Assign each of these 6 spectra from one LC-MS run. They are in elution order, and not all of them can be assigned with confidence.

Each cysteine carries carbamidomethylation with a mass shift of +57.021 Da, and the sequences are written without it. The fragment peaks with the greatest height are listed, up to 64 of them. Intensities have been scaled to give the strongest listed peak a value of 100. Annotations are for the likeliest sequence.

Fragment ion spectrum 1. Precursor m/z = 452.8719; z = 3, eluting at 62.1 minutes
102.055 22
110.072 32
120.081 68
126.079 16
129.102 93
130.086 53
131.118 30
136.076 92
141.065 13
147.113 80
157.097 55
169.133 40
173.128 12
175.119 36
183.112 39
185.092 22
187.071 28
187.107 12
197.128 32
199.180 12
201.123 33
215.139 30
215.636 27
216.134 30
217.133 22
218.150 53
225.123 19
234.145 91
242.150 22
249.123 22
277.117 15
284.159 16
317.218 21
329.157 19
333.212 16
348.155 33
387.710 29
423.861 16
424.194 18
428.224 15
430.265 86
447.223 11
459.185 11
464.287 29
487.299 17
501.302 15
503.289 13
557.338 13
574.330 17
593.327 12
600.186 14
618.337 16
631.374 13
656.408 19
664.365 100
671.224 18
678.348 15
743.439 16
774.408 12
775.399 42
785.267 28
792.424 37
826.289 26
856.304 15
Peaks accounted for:
y1 +K 147.113
y2 +S 234.145
y3 +V 333.212
y4 +P 430.265
y4++ 215.636
y5 +A 501.302
y12+++ 423.861
b2 +SP 185.092
b5 +FE[+23.9581]D 600.186
b6 +A 671.224
b7 +N 785.267
b8 +A 856.304
y1-H2O 129.102
y1-NH3 130.086
y2-H2O 216.134
y5-H2O++ 242.150
a2 157.097
internal PVS 284.159
imm(F) 120.081
y12+++ 13C 424.194
Matches:
* SPFEDANAAPVSK + an aluminium ion in place of three protons (+23.958 Da) (site open) 90%

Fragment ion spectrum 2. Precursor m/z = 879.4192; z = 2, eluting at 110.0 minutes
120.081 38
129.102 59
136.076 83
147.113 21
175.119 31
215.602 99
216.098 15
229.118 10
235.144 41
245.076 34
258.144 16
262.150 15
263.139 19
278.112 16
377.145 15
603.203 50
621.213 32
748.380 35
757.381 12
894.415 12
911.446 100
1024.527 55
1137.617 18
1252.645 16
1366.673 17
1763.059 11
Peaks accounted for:
y1 +K 147.113
y6 748.380
y7 +Y 911.446
y8 +I 1024.527
y9 +L 1137.617
y10 +D 1252.645
y11 +N 1366.673
y12++ +F 757.381
b2 +ED 245.076
b5 +FND 621.213
y1-H2O 129.102
y2-H2O 258.144
y7-NH3 894.415
b5-H2O 603.203
internal NT 216.098
internal DL 229.118
internal YN 278.112
internal DFN 377.145
imm(F) 120.081
imm(Y) 136.076
Matches:
* EDFNDLIYNTEKEK 90%
Intensity explained: 75%
Bonds covered: 8 of 13

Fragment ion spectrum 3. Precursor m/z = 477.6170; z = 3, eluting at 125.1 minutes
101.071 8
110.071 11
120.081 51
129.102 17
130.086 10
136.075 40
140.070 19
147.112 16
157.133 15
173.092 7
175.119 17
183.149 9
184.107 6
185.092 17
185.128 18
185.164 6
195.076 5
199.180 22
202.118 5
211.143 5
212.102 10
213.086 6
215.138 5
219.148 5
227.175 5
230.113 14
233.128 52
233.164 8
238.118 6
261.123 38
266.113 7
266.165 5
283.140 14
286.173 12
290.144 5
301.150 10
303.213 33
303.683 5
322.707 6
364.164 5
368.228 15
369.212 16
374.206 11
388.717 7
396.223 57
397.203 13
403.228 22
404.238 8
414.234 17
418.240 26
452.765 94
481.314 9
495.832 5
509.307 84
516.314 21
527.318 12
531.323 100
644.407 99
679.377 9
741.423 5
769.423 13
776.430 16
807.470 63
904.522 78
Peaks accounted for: nothing assigned
Matches: unknown

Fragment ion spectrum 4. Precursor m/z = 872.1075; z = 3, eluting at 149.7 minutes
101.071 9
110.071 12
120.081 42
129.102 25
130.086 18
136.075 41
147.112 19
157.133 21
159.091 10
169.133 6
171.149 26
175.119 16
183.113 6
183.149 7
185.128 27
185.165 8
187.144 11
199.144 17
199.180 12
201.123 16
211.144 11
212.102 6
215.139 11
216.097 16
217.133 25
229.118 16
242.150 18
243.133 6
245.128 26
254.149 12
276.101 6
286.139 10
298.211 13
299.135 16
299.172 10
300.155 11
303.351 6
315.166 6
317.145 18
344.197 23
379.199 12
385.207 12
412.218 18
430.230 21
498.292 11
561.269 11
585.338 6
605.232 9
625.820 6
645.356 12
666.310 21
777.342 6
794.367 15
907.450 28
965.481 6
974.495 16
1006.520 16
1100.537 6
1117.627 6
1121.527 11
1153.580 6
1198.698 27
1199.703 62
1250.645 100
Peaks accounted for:
y1 +K 147.112
y3 +TM 379.199
y6 +SAE 666.310
y7 +Q 794.367
y8 +L 907.450
y9 +V 1006.520
y10 +F 1153.580
y11 +P 1250.645
y11++ 625.820
b2 +VV 199.144
b4 +GE 385.207
b5 +L 498.292
b6 +F 645.356
b10 974.495
b11 +M[+15.9949] 1121.527
y1-H2O 129.102
y1-NH3 130.086
y5-H2O 561.269
y7-NH3 777.342
a2 171.149
internal VGE 286.139
internal GEL 300.155
internal PFV 344.197
internal PFVLQ 585.338
imm(Q) 101.071
imm(F) 120.081
Matches:
* VVGELFGSGQM[+15.9949]QLPFVLQSAETMK selected as M+2 90%
* VVGELFGSGQM[+15.9949]Q[+0.9840]LPFVLQSAETMK selected as M+1 5%
Intensity explained: 46%
Bonds covered: 14 of 23
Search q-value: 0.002

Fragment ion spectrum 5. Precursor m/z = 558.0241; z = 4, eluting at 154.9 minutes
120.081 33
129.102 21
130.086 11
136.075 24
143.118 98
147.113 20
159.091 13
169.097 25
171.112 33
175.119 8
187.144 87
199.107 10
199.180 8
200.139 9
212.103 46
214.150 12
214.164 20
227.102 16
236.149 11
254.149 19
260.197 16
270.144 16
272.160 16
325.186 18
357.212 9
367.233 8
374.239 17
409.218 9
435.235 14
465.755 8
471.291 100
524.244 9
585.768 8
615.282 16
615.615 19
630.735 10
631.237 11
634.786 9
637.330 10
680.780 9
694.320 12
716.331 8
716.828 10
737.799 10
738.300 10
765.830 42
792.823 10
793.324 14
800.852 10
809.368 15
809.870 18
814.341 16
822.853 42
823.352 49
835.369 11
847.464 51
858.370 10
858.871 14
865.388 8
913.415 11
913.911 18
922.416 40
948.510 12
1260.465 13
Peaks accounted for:
y1 +R 175.119
y3 +YA 409.218
y4 +D 524.244
y5 +L 637.330
y7 +PL 847.464
y8 +T 948.510
b2 +GL 171.112
b8 835.369
y8-H2O++ 465.755
a2 143.118
imm(F) 120.081
imm(Y) 136.075
Matches:
* GLMDFAAENFPSTPLLDYAR selected as M+1 90%
Intensity explained: 23%
Bonds covered: 8 of 19
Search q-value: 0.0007

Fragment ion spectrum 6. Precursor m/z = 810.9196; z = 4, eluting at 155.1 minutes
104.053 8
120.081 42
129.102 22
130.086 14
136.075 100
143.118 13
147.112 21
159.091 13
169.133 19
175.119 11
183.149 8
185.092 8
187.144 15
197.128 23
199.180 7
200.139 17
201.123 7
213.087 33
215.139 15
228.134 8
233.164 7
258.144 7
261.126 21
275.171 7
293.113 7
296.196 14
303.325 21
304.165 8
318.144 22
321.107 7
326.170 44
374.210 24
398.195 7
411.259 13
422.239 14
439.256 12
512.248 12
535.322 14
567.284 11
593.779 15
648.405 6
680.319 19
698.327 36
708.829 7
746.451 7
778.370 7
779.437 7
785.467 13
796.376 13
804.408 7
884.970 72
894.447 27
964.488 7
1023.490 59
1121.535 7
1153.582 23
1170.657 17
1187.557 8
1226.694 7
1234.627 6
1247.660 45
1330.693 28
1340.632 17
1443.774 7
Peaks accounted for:
y1 +K 147.112
y2 +Q 275.171
y3 +F 422.239
y4 +L 535.322
y5 +I 648.405
y6 +H 785.467
y10 1170.657
y11 +C 1330.693
y12 +L 1443.774
y15++ +PDL 884.970
b2 +NI 228.134
b5 +THT 567.284
b6 +M 698.327
b7++ +P 398.195
b8 +V 894.447
b9 +E 1023.490
b9++ 512.248
b10++ +Y 593.779
y1-H2O 129.102
y1-NH3 130.086
y2-NH3 258.144
b6-H2O 680.319
b12-H2O 1340.632
a2 200.139
internal PV-CO 169.133
internal PD-CO 185.092
internal IT-CO 187.144
internal PV 197.128
internal PD 213.087
internal IT 215.139
internal EY 293.113
internal PVE 326.170
internal LPDL 439.256
imm(M) 104.053
imm(F) 120.081
imm(Y) 136.075
Matches:
* NITHTMPVEYATLPDLLCSANLHILFQK selected as M+1 99%
Intensity explained: 70%
Bonds covered: 17 of 27
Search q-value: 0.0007

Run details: Metaproteogenomic study of filamentous chemosynthetic microbial biofilms at a shallow-water CO2/H2S gas vent, comparing a young biofilm (grown 4 days on glass slides) with an established filament community on rocks. One sample of each stage was analysed by label-free metaproteomics, with metagenomes used for protein identification. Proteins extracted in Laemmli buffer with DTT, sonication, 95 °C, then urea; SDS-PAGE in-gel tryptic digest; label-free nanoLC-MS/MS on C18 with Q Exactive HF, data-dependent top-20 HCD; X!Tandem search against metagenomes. Sample details: organism: microbial mat metagenome (Epsilon- and Gammaproteobacteria); material: filamentous microbial biofilm; setting: shallow-water marine gas vent, about 3 m depth; extract: total protein, Laemmli buffer and urea, in-gel trypsin digest; method: label-free nanoLC-MS/MS, C18, Q Exactive HF, data-dependent acquisition. For digestion, trypsin was used.